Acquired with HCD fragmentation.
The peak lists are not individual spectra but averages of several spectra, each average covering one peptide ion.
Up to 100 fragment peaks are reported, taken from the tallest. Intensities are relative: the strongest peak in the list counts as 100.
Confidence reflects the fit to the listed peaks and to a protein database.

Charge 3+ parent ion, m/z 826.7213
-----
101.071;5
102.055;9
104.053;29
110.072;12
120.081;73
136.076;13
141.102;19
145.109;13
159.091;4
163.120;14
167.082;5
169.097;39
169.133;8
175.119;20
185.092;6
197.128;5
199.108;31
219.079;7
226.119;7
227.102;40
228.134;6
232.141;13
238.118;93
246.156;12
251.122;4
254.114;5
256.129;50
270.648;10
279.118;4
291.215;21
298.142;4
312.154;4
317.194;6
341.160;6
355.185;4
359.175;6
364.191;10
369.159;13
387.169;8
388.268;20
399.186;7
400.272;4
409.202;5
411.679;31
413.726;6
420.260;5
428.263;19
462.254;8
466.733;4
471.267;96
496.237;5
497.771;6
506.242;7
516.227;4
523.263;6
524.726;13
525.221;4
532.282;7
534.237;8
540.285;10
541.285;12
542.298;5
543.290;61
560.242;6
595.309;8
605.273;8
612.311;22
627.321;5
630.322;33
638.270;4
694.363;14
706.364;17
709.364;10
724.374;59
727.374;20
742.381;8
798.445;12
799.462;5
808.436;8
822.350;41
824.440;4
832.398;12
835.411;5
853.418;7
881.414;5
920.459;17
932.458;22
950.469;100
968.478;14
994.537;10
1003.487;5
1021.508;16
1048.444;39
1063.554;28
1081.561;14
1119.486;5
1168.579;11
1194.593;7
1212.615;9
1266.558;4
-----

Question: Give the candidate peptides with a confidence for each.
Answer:
#1 [+144.1021]-SPVDSPVPASMFAPEPSS[+79.9663]PGAAR - very strong

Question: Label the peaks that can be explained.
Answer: 950.469 -> y10-H3PO4, 471.267 -> y5, 238.118 -> PAS-H2O internal, 120.081 -> imm(F), 543.290 -> b4, 724.374 -> y8-H3PO4, 256.129 -> PAS internal, 822.350 -> y8, 227.102 -> PE internal, 1048.444 -> y10, 169.097 -> PA internal, 630.322 -> b5, 199.108 -> PE-CO internal, 411.679 -> y8^2, 104.053 -> imm(M), 1063.554 -> b10-H2O, 612.311 -> b5-H2O, 175.119 -> y1, 727.374 -> b6, 141.102 -> PA-CO internal, 428.263 -> b3, 1021.508 -> y11-H3PO4, 1081.561 -> b10, 232.141 -> b1, 145.109 -> intact tag, 524.726 -> y10^2, 246.156 -> y2, 1168.579 -> y12-H3PO4, 709.364 -> b6-H2O, 994.537 -> b9, 270.648 -> y6-H3PO4^2, 540.285 -> y6-H3PO4, 1212.615 -> b11, 102.055 -> imm(E), 387.169 -> PASM internal, 595.309 -> PVDSPV internal, 534.237 -> PASMF internal, 808.436 -> b7-H2O, 605.273 -> PASMFA internal, 169.133 -> PV-CO internal, 399.186 -> PVDS internal, 219.079 -> SM internal, 226.119 -> PGA internal, 853.418 -> y9-H3PO4, 1194.593 -> b11-H2O, 185.092 -> SP internal, 317.194 -> y3, 560.242 -> y11^2, 1119.486 -> y11, 627.321 -> y7-H3PO4, 197.128 -> PV internal, 167.082 -> SP-H2O internal, 496.237 -> PVDSP internal, 525.221 -> y10^2 isotope, 298.142 -> APE internal, 312.154 -> PVD internal, 279.118 -> MF internal, 400.272 -> a3, 251.122 -> MF-CO internal, 1266.558 -> y12, 638.270 -> y6

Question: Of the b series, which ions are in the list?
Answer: b1, b3, b4, b5, b6, b9, b10 and b11.

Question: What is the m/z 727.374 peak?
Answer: mz=727.374; ion=b6; description=the first 6 residues (SPVDSP), charge 1+

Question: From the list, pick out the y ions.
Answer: y1, y2, y3, y5, y6, y8, y10, y11 and y12.